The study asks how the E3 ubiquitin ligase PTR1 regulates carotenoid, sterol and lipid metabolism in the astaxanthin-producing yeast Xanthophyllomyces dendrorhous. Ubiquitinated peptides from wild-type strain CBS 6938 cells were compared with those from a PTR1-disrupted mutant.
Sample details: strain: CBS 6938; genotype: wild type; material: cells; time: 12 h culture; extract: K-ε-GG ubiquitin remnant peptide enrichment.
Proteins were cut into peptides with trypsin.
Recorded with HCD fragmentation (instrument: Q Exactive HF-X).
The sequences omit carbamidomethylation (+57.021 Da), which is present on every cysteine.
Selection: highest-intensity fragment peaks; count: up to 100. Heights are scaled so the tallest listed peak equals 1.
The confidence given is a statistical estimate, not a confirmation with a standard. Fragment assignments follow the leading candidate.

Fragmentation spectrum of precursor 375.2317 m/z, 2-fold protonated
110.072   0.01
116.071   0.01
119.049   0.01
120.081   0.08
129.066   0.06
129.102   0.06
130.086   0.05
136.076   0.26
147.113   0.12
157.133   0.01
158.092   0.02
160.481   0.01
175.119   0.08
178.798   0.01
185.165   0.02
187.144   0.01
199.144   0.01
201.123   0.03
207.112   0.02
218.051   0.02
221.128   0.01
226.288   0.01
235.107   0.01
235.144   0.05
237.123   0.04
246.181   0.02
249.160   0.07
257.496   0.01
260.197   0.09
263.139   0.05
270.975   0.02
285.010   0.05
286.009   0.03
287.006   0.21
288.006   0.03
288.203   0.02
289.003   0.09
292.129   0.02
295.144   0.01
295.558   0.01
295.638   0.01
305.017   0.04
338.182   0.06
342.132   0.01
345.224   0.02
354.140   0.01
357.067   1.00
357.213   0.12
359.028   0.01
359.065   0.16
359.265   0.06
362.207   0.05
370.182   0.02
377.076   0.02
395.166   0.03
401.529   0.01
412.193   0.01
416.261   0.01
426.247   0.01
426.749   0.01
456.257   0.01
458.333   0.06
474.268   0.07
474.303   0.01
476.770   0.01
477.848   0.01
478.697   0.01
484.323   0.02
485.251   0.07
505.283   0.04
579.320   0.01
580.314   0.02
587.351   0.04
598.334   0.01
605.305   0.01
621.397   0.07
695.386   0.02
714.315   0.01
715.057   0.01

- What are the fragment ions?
  147.113 → y1 +K
260.197 → y2 +I
359.265 → y3 +V
458.333 → y4 +V
621.397 → y5 +Y
129.066 → b2 +GA
292.129 → b3 +Y
129.102 → y1-H2O
130.086 → y1-NH3
136.076 → imm Y

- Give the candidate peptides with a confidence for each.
  GAYVVIK
Est. probability: 95%

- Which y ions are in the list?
  y1, y2, y3, y4 and y5.